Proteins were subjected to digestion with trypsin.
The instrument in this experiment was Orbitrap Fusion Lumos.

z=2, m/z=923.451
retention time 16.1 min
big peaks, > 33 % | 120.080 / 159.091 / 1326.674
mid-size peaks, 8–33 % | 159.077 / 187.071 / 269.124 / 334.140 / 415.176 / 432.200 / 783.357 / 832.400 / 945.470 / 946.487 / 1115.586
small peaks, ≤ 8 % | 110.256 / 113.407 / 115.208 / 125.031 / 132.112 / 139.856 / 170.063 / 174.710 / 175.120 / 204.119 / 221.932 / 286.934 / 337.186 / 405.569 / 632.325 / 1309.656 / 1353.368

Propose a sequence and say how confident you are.
DAFWPNGILAETVPC[Carbamidomethyl]R, probability 99%

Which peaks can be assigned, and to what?
1326.674 → y12
159.091 → imm(W)
120.080 → imm(F)
432.200 → y3
945.470 → y8
334.140 → b3
832.400 → y7
269.124 → PNG internal
1115.586 → y10
187.071 → b2
159.077 → a2
415.176 → y3-NH3
632.325 → y5
1309.656 → y12-NH3
175.120 → y1

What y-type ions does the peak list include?
y1, y3, y5, y7, y8, y10 and y12.

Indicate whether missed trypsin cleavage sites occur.
The peptide contains none.

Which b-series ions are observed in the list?
b2 and b3.

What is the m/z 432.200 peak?
Peak m/z 432.200 -> y3: the last 3 residues (PCR), charge 1+.